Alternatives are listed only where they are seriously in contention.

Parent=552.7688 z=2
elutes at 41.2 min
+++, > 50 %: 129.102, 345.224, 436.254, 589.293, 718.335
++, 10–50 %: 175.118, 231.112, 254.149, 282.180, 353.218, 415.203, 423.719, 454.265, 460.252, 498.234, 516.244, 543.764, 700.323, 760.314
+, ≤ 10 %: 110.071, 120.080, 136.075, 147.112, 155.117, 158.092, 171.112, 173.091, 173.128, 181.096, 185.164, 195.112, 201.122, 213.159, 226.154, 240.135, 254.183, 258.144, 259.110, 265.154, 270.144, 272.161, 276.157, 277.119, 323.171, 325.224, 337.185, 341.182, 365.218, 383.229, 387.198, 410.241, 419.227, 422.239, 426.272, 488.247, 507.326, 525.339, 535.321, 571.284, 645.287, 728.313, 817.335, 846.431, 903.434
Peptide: [Gln->pyro-Glu]-QFKEEDGLR [confident, 99%]
Modifications: cyclisation to pyroglutamate on the N-terminus
Molecular formula: C48H73N13O17
Calculated monoisotopic mass: 1103.5247 Da
Explained intensity: 54%
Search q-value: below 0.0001
From protein: Vesicle-associated membrane protein-associated protein B/C (VAPB, O95292)
Residues: 189-197
Neutral mass: 1103.523 Da
Order not shown by the fragments: Q1-F2
Explained peaks: 120.080: imm(F), 158.092: y1-NH3, 171.112: internal GL, 175.118: y1, 231.112: a2, 240.135: internal KE-H2O, 258.144: internal KE, 259.110: b2, 345.224: y3, 387.198: b3, 415.203: y7-NH3^2+, 423.719: y7^2+, 460.252: y4, 488.247: y8-H2O^2+, 498.234: b4-H2O, 516.244: b4, 543.764: parent-H2O^2+, 571.284: y5-H2O, 589.293: y5, 645.287: b5, 700.323: y6-H2O, 718.335: y6, 760.314: b6, 817.335: b7, 846.431: y7

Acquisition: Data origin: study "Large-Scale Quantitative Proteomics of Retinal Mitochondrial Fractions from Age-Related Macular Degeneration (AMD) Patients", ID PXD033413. Material from Homo sapiens was analysed. Proteolysis was carried out with trypsin. Note that the instrument was Orbitrap Fusion Lumos.